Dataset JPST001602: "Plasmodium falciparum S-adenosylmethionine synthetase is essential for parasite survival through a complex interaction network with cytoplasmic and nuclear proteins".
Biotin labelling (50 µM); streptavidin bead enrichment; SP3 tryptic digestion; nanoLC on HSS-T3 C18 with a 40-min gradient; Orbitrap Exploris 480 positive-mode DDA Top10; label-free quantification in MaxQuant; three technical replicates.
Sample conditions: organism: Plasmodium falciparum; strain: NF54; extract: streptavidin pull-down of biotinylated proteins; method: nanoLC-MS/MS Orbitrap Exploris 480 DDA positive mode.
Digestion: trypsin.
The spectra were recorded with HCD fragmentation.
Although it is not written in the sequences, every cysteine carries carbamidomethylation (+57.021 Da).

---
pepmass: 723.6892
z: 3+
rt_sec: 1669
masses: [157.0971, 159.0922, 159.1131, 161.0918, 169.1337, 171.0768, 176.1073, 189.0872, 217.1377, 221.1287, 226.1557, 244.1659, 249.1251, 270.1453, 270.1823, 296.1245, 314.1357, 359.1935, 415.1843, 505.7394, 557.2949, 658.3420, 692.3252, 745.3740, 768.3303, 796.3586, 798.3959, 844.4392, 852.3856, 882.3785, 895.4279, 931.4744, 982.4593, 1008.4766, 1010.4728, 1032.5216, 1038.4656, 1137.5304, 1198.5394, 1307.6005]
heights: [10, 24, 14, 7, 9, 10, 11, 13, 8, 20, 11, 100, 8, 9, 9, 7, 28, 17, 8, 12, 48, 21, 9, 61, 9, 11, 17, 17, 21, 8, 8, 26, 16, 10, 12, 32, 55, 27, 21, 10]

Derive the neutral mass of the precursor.
Computed: 2168.046 Da. Method: (m/z − 1.00728) × 3.

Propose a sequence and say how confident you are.
GVLEGGHSDWVTSVSTPTDPK
Match probability: 0.99

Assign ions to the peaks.
157.0971 → b2
159.0922 → immonium W
161.0918 → int. TS-28
171.0768 → int. TS-18
189.0872 → int. TS
226.1557 → y2-18
244.1659 → y2
270.1453 → y5-18^2
270.1823 → b3
296.1245 → int. PTD-18
314.1357 → int. PTD
359.1935 → y3
415.1843 → int. TPTD
557.2949 → y5
658.3420 → y6
745.3740 → y7
844.4392 → y8
852.3856 → b9
931.4744 → y9
1010.4728 → a10
1032.5216 → y10
1038.4656 → b10
1137.5304 → b11
1307.6005 → b13-18

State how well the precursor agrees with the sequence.
Error +3.3 ppm vs. calculated m/z 723.6868.

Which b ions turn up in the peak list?
b2, b3, b9, b10 and b11.

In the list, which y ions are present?
y2, y3, y5, y6, y7, y8, y9 and y10.

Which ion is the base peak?
The identity of the m/z 244.1659 peak is y2: the last 2 residues (PK), charge 1+.